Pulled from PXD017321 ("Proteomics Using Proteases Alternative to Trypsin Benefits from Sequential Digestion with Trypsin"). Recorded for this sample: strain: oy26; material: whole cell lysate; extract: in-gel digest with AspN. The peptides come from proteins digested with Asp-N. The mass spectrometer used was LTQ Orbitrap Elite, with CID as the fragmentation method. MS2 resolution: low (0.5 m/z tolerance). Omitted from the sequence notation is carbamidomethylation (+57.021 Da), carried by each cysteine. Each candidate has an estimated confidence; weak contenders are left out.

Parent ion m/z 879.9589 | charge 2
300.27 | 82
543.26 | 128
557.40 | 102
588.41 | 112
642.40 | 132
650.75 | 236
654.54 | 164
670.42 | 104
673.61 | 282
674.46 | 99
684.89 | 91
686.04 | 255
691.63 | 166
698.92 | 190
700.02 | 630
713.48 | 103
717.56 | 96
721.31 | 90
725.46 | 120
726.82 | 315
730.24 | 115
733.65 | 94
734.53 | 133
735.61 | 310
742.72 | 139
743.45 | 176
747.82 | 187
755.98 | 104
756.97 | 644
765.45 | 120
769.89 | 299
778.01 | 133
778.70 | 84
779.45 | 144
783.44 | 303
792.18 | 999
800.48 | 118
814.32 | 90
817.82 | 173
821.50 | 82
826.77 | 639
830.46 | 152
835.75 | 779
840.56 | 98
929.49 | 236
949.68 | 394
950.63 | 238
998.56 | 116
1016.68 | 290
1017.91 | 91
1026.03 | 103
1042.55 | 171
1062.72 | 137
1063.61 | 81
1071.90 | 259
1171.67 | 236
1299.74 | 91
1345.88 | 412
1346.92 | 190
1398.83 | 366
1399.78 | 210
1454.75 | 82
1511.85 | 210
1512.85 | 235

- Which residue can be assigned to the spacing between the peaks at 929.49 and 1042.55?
  Gap: 113.06 | Match: leucine or isoleucine (L/I) | Residue mass: 113.08

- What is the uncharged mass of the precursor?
  Neutral mass = 2 × (m/z − 1.00728) = 1757.903 Da.

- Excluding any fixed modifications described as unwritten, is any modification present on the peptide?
  No, nothing to report.

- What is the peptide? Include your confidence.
  DALNESLGEIEKVLASA
Chance of being right: 0.99

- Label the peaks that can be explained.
    300.27 b3
  543.26 b5
  588.41 y6
  673.61 y13^2
  700.02 b13^2
  717.56 y7
  725.46 b7-H2O
  743.45 b7
  783.44 b8-NH3
  792.18 b15^2
  800.48 b8
  830.46 y8
  835.75 b16^2
  929.49 b9
  1016.68 y10
  1042.55 b10
  1171.67 b11
  1299.74 b12
  1345.88 y13
  1346.92 y13 M+1
  1398.83 b13
  1399.78 b13 M+1
  1511.85 b14
  1512.85 b14 M+1

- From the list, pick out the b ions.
  b3, b5, b7, b8, b9, b10, b11, b12, b13, b14, b15 and b16.

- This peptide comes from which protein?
  ATP synthase subunit 4, mitochondrial (atp4, O94373), residues 228 to 244.